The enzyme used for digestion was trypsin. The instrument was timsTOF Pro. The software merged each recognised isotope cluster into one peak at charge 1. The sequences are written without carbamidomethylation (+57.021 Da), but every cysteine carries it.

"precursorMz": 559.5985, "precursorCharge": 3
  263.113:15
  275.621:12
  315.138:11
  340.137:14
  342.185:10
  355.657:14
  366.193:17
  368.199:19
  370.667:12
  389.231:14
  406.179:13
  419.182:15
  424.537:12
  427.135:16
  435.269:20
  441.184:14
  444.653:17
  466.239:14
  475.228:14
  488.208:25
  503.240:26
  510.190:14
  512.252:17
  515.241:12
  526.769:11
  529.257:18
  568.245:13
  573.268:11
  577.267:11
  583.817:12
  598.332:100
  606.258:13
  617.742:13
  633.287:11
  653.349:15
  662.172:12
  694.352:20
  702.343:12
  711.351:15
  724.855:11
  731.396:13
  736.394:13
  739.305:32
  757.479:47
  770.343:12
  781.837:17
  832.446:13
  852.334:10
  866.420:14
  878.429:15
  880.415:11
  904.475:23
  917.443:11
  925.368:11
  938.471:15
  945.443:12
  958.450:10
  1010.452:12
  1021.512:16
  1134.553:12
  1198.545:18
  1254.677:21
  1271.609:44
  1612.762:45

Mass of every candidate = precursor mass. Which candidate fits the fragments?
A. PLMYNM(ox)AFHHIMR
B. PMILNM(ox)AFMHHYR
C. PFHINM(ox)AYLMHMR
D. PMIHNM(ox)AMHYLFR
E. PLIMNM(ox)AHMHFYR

D, PMIHNM(ox)AMHYLFR.

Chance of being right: 0.98
Fragment matches: 342.185 = b3; 368.199 = y5++; 370.667 = b6++; 406.179 = b7++; 435.269 = y3; 598.332 = y4; 724.855 = y11++; 866.420 = y6; 925.368 = b8-NH3; 1134.553 = y9-CH4SO; 1198.545 = y9; 1271.609 = y10-CH4SO